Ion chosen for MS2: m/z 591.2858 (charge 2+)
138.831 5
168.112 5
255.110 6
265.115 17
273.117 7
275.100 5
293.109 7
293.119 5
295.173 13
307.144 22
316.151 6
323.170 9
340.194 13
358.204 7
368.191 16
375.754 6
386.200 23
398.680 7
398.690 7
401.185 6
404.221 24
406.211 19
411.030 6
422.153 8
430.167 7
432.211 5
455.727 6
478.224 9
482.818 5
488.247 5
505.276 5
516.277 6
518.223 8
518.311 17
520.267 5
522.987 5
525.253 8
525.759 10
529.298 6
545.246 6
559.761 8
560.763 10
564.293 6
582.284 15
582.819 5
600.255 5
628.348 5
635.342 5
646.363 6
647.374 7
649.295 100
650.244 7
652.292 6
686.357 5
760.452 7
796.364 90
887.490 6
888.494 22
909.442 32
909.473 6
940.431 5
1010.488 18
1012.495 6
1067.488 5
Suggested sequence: (cam)-GGTLFGGEVC(cam)K
Match probability: 0.70
Peak annotations:
138.831 5 ?
168.112 5 ?
255.110 6 b3-H2O
265.115 17 ?
273.117 7 b3
275.100 5 ?
293.109 7 ?
293.119 5 ?
295.173 13 ?
307.144 22 y2
316.151 6 y6-H2O(2+)
323.170 9 ?
340.194 13 ?
358.204 7 a4
368.191 16 b4-H2O
375.754 6 ?
386.200 23 b4
398.680 7 ?
398.690 7 y7(2+)
401.185 6 ?
404.221 24 ?
406.211 19 y3
411.030 6 ?
422.153 8 ?
430.167 7 ?
432.211 5 ?
455.727 6 ?
478.224 9 ?
482.818 5 ?
488.247 5 ?
505.276 5 ?
516.277 6 ?
518.223 8 y4-NH3
518.311 17 ?
520.267 5 ?
522.987 5 ?
525.253 8 y10-H2O(2+)
525.759 10 y10-NH3(2+)
529.298 6 ?
545.246 6 ?
559.761 8 ?
560.763 10 ?
564.293 6 ?
582.284 15 prec-H2O(2+)
582.819 5 ?
600.255 5 ?
628.348 5 ?
635.342 5 ?
646.363 6 ?
647.374 7 ?
649.295 100 y6
650.244 7 ?
652.292 6 ?
686.357 5 ?
760.452 7 ?
796.364 90 y7
887.490 6 ?
888.494 22 ?
909.442 32 y8
909.473 6 ?
940.431 5 ?
1010.488 18 y9
1012.495 6 ?
1067.488 5 ?

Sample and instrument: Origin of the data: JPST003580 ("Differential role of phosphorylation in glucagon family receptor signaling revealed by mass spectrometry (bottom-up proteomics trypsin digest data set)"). Material from Homo sapiens was analysed. Experimental condition: strain: FreeStyle 293-F; material: cells; treatment: GIP (1-42); dose: 1 µM; time: 10 min. The protease used was trypsin.